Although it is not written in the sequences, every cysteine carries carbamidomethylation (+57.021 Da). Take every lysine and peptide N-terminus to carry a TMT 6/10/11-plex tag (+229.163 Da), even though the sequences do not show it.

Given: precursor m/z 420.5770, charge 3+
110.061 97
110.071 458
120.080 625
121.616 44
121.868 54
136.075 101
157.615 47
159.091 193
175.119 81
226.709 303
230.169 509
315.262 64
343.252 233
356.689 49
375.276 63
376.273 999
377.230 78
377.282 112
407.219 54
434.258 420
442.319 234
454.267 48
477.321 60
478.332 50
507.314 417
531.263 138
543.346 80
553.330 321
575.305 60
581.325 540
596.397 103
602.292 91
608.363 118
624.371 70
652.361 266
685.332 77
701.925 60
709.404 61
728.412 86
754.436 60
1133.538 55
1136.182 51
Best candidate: FGFATMK - near certain, 99%
Monoisotopic mass: 1258.7150 Da
Intensity explained: 58%
Measured neutral mass: 1258.709 Da
Peak assignments:
110.061 97 unassigned
110.071 458 unassigned
120.080 625 imm(F)
121.616 44 unassigned
121.868 54 unassigned
136.075 101 unassigned
157.615 47 unassigned
159.091 193 unassigned
175.119 81 unassigned
226.709 303 unassigned
230.169 509 cleaved tag
315.262 64 unassigned
343.252 233 unassigned
356.689 49 unassigned
375.276 63 unassigned
376.273 999 y1
377.230 78 unassigned
377.282 112 y1 13C
407.219 54 unassigned
434.258 420 b2
442.319 234 unassigned
454.267 48 unassigned
477.321 60 unassigned
478.332 50 unassigned
507.314 417 y2
531.263 138 unassigned
543.346 80 unassigned
553.330 321 a3
575.305 60 unassigned
581.325 540 b3
596.397 103 unassigned
602.292 91 unassigned
608.363 118 y3
624.371 70 a4
652.361 266 b4
685.332 77 unassigned
701.925 60 unassigned
709.404 61 unassigned
728.412 86 unassigned
754.436 60 unassigned
1133.538 55 unassigned
1136.182 51 unassigned

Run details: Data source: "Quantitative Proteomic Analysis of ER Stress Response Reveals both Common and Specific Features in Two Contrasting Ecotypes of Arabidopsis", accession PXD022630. The sample was prepared from Arabidopsis thaliana. Recorded for this sample: material: whole seedlings. Digestion enzyme: trypsin. How were the spectra acquired? On Q Exactive, using HCD.